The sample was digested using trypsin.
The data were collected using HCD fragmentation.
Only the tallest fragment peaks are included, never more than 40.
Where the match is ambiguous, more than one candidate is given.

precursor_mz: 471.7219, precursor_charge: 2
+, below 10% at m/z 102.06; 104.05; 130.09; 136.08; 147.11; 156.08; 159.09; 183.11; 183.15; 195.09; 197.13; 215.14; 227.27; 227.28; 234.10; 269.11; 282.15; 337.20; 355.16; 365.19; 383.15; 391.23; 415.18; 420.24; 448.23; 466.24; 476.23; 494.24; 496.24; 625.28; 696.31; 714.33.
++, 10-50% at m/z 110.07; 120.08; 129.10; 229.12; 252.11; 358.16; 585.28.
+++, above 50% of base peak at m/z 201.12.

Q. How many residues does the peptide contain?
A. Peptide length = 9 residues.

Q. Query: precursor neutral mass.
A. 941.429 Da, obtained as 2 × (m/z − 1.00728).

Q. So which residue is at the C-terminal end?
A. It is alanine (A).

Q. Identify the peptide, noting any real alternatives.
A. DLELGGHMA - very strong

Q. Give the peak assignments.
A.
ion	m/z
y4	415.18
y7	714.33
b2	229.12
b3	358.16
y7-H2O	696.31
a2	201.12
internal-GH	195.09
internal-GGH	252.11
internal-HM	269.11
internal-LGGH	365.19
internal-GGHM	383.15
Imm-E	102.06
Imm-M	104.05
Imm-H	110.07

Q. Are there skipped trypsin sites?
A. No missed cleavages.